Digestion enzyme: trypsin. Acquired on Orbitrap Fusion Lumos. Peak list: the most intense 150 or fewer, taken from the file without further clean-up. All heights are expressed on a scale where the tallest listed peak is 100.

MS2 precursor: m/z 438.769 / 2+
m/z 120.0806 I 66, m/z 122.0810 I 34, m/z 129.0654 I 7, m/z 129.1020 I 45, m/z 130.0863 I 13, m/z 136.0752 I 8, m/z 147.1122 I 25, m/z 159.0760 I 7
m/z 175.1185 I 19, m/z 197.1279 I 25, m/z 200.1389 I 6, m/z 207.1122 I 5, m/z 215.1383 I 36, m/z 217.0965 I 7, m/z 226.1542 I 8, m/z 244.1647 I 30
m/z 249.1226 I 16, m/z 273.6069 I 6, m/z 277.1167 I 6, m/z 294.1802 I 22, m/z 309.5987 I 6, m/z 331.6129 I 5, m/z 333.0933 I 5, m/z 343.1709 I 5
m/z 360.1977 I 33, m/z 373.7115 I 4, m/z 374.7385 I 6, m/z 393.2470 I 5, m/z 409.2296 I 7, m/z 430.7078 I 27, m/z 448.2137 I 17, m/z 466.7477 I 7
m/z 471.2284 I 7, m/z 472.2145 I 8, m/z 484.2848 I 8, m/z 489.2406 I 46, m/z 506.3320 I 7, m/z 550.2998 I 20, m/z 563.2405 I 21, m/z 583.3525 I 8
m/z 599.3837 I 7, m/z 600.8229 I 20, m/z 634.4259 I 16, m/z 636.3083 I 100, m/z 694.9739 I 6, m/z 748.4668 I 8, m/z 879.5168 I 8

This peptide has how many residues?
8 residues in total.

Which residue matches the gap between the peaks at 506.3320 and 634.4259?
It works out to 128.0939, which fits lysine (K) (residue mass 128.0950).

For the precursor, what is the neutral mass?
875.523 Da, from (m/z − 1.00728) × 2.

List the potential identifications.
GANKLVFK (99%)

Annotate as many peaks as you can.
120.0806 is imm. F, 129.0654 is b2+, 129.1020 is y1-H2O+, 130.0863 is y1-NH3+, 147.1122 is y1+, 294.1802 is y2+, 374.7385 is y6++, 393.2470 is y3+, 484.2848 is b5+, 506.3320 is y4+, 583.3525 is b6+, 634.4259 is y5+, 748.4668 is y6+

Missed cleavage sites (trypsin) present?
1, namely after K4.

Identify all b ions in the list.
b2, b5 and b6.

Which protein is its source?
Protein disulfide isomerase (SS50377_10134, V6LY76), residues 146 to 153.

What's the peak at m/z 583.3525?
Ion b6+ is the peak at m/z 583.3525: the first 6 residues (GANKLV), charge 1+.